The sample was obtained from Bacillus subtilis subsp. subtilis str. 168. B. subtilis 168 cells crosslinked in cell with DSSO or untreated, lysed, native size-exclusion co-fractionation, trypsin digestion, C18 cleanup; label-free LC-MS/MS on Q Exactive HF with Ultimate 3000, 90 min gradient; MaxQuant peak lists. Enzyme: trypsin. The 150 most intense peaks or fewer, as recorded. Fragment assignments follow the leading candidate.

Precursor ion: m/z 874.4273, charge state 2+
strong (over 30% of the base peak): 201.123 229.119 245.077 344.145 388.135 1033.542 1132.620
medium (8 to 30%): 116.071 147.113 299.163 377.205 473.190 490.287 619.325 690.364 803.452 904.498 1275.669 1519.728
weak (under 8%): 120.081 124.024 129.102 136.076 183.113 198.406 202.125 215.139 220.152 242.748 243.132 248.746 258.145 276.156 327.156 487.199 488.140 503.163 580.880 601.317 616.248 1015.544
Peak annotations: y1 +K = 147.113 | y2 +E = 276.156 | y3 +T = 377.205 | y4 +L = 490.287 | y5 +E = 619.325 | y6 +A = 690.364 | y7 +L = 803.452 | y8 +T = 904.498 | y9 +E = 1033.542 | y10 +V = 1132.620 | y11 +E(me) = 1275.669 | y13 +DE = 1519.728 | b2 +DI = 229.119 | b3 +D = 344.145 | b4 +E = 473.190 | b5 +E(me) = 616.248 | y1-H2O = 129.102 | y2-H2O = 258.145 | y5-H2O = 601.317 | y9-H2O = 1015.544 | a2 = 201.123 | int. TL = 215.139 | int. E(me)V = 243.132 | int. DE = 245.077 | int. DEE(me) = 388.135 | a2 13C = 202.125
Proposed sequence: DIDEE(me)VETLAELTEK
Conf.: highly likely
Other candidates: none close
Modifications: methylation on E5 | Elemental formula: C74H122N16O32 | Theoretical neutral mass: 1746.8411 Da | Source protein: Trigger factor (tig, P80698) | Protein positions: 257-271 | Order taken from the database: D1-I2